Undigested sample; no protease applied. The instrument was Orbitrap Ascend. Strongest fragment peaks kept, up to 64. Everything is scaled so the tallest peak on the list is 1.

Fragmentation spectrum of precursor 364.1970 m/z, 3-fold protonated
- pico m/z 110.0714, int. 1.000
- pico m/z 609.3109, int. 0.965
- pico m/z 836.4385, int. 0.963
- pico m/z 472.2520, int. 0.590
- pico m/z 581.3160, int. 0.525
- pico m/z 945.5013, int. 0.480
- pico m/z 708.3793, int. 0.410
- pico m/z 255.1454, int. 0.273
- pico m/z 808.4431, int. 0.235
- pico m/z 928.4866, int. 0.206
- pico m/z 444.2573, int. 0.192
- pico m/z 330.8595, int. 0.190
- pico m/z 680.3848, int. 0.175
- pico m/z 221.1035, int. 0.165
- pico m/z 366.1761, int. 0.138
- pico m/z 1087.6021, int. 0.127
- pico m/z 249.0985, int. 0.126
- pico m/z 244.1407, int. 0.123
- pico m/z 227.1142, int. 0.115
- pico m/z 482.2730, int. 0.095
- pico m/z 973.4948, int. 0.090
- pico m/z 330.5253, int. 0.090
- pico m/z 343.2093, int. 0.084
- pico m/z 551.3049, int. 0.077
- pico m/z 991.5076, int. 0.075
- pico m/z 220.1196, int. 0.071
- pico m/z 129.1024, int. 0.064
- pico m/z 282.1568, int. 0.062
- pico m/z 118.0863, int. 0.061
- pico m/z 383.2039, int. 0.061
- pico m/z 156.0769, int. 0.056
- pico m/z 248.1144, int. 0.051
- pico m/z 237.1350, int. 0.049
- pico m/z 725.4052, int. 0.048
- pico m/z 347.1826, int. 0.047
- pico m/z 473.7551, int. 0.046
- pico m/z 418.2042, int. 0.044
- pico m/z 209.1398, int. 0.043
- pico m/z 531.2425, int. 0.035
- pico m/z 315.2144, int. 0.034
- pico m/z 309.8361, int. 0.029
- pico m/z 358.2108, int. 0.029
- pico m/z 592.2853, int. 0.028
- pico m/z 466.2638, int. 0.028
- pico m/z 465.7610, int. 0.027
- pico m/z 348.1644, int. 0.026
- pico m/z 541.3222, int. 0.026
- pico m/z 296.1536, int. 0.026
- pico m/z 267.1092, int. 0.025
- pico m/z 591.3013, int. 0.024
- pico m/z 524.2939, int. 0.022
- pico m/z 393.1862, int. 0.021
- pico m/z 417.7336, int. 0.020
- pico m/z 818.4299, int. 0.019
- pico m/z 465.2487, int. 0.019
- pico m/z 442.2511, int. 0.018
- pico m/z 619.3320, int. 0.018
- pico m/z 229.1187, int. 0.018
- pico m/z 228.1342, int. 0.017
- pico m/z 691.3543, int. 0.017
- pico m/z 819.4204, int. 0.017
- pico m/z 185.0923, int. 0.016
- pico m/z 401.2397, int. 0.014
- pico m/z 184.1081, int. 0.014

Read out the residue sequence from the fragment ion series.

Precursor neutral mass is 1089.569 Da (m/z 364.1970, charge state 3+).

Reading the y ions from the C-terminus, with water plus a proton (19.018) as the start:
y1 118.0863: +99.0685 = V
y2 255.1454: +137.0591 = H
y3 383.2039: +128.0585 = Q
y4 482.2730: +99.0691 = V
y5 619.3320: +137.0590 = H
Mass difference, last y ion to MH+: 471.24 = a stretch that the mass alone does not identify

b series (read from the N-terminus; start 1.007, a proton):
b2 244.1407: +243.1334 = a gap consistent with D + K, or R + S
b3 343.2093: +99.0686 = V
b4 472.2520: +129.0427 = E
b5 609.3109: +137.0589 = H
b6 708.3793: +99.0684 = V
b7 836.4385: +128.0592 = Q
b8 973.4948: +137.0563 = H
The gap from the last b ion to the whole peptide (MH+, less water) is 99.07, which corresponds to V

What the steps support is [243.1334]VEHVQHV; they leave the rest open.

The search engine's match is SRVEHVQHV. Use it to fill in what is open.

243.1334 Da is SR, whose residues add up to 243.133.
Peptide mass: 1089.568 Da (calculated).

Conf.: 99%
Peaks accounted for: imm H (110.07); b5 (609.31); b7 (836.44); b4 (472.25); a5 (581.32); a8 (945.50); b6 (708.38); y2 (255.15); a7 (808.44); a4 (444.26); a6 (680.38); y3-NH3 (366.18); internal EH-H2O (249.10); b2 (244.14); b2-NH3 (227.11); y4 (482.27); b8 (973.49); b3 (343.21); y1 (118.09); y3 (383.20); y2-H2O (237.14); a3 (315.21); b5-NH3 (592.29); b5-H2O²⁺ (296.15); internal EH (267.11); b5-H2O (591.30); b7-H2O (818.43); y4-NH3 (465.25); y5 (619.33); internal VE (229.12); internal VQ (228.13); b6-NH3 (691.35)